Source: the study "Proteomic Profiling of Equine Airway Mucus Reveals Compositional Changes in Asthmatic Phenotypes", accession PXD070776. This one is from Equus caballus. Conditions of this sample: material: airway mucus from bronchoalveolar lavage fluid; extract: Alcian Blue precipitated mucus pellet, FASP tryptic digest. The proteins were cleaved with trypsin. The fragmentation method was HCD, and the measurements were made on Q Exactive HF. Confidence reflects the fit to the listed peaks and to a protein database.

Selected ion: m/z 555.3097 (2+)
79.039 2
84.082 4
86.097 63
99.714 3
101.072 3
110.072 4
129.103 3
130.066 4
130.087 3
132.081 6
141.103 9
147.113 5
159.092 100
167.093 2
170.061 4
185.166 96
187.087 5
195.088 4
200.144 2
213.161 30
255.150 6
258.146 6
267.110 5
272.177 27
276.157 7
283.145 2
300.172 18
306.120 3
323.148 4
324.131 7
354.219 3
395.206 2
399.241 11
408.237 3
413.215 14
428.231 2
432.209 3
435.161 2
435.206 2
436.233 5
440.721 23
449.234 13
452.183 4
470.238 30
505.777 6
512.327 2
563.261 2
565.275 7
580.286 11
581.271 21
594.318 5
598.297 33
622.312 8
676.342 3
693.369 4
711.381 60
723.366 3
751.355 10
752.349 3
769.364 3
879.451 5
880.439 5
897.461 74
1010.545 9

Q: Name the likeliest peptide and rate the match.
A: VLWLQGHEK
Estimated confidence: 0.99
Other candidates: none found

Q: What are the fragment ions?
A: imm. K-NH3 = 84.082; imm. L/I = 86.097; imm. Q = 101.072; imm. H = 110.072; y1-H2O = 129.103; y1-NH3 = 130.087; y1 = 147.113; imm. W = 159.092; internal GH-CO = 167.093; a2 = 185.166; internal GH = 195.088; b2 = 213.161; y2-H2O = 258.146; internal HE = 267.110; internal LW-CO = 272.177; y2 = 276.157; internal LW = 300.172; internal GHE-H2O = 306.120; internal QGH = 323.148; internal GHE = 324.131; y3-H2O = 395.206; b3 = 399.241; y3 = 413.215; internal WLQ = 428.231; internal LQGH = 436.233; y7-NH3²⁺ = 440.721; y7²⁺ = 449.234; y4 = 470.238; y8²⁺ = 505.777; b4 = 512.327; y5-H2O = 580.286; y5-NH3 = 581.271; y5 = 598.297; y6-H2O = 693.369; y6 = 711.381; y7-H2O = 879.451; y7-NH3 = 880.439; y7 = 897.461; y8 = 1010.545

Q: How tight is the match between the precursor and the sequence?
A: The error is +1.7 ppm relative to the theoretical m/z of 555.3087.

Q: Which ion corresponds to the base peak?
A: Assignment for m/z 159.092: imm. W, i.e. the immonium ion of tryptophan.

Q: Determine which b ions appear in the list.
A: b2, b3 and b4.